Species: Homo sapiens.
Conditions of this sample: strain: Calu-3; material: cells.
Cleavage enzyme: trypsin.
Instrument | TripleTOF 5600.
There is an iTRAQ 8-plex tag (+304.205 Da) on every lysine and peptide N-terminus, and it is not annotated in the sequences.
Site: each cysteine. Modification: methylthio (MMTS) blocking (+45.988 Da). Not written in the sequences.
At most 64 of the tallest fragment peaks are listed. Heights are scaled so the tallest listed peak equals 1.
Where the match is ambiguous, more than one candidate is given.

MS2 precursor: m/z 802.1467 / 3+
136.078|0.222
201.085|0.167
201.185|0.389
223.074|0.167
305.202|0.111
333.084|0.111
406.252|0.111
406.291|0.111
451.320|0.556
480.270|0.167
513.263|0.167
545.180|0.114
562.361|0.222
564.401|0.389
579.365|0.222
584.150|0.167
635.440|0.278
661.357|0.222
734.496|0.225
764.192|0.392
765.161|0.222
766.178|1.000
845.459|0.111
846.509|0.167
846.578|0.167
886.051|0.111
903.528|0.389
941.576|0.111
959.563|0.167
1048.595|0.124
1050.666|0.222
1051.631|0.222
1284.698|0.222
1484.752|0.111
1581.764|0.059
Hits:
1. DVAAIAGGLVDAEALVALK [0.90]
Elemental formula: C94[13C]14H186N26[15N]2O32; Monoisotopic mass: 2403.4198 Da; Explained intensity: 23%; Bond coverage: 5 of 18; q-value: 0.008; Species: Homo sapiens; Order taken from the database: D1-G8, L9-L15
Fragment ions: 451.32 is y1, 562.36 is a3, 564.40 is y2, 635.44 is y3, 734.50 is y4, 959.56 is b8